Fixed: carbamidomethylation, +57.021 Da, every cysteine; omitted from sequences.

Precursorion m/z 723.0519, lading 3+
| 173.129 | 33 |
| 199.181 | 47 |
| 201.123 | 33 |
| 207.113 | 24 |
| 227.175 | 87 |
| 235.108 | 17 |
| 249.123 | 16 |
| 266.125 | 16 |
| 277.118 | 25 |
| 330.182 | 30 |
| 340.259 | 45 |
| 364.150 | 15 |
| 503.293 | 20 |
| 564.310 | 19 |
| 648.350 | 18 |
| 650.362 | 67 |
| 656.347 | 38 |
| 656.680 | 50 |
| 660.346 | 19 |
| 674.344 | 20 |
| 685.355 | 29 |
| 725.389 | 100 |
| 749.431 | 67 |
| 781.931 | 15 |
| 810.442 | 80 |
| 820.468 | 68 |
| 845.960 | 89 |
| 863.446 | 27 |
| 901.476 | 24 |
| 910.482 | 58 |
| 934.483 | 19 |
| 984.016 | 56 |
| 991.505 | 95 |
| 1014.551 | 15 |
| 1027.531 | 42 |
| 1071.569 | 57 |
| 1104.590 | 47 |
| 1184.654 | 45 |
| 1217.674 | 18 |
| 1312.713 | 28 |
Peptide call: LSFEAGIHQLGGHAVFLNTR
Certainty: almost certain
Alternative assignments: none close
PTMs: none | Elemental formula: C98H151N29O27 | Bonds covered: 15 of 19 | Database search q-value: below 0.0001 | Protein: Ornithine carbamoyltransferase (argF, Q0K783) | Location: 61-80 | Organism: Cupriavidus necator | Precursor neutral mass: 2166.134 Da | Residues the ladder does not order: G12-H13, L17-R20
Peak annotations: 173.129 is a2 | 201.123 is b2 | 207.113 is SF-CO internal | 235.108 is SF internal | 249.123 is FE-CO internal | 266.125 is HQ internal | 277.118 is FE internal | 330.182 is b3-H2O | 364.150 is SFE internal | 503.293 is y4 | 648.350 is y12-NH3²⁺ | 650.362 is y5 | 656.347 is y18³⁺ | 656.680 is y18³⁺ isotope | 674.344 is b13²⁺ | 685.355 is y19³⁺ | 725.389 is y13²⁺ | 749.431 is y6 | 781.931 is y14²⁺ | 810.442 is y15²⁺ | 820.468 is y7 | 845.960 is y16²⁺ | 901.476 is y17-H2O²⁺ | 910.482 is y17²⁺ | 984.016 is y18²⁺ | 1014.551 is y9 | 1027.531 is y19²⁺ | 1071.569 is y10 | 1184.654 is y11 | 1312.713 is y12

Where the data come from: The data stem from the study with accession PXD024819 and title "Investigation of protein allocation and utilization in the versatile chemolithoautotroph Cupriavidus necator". This sample is of Cupriavidus necator H16 origin. Recorded for this sample: strain: H16 (DSM 428); genome: GCA_000009285.2; material: whole cells; setting: chemostat steady state; medium: minimal medium, ammonium limitation (fructose carbon source); dilution rate: 0.20 per hour. Protease used: trypsin. The spectra come from Q Exactive HF, and fragmentation was by HCD.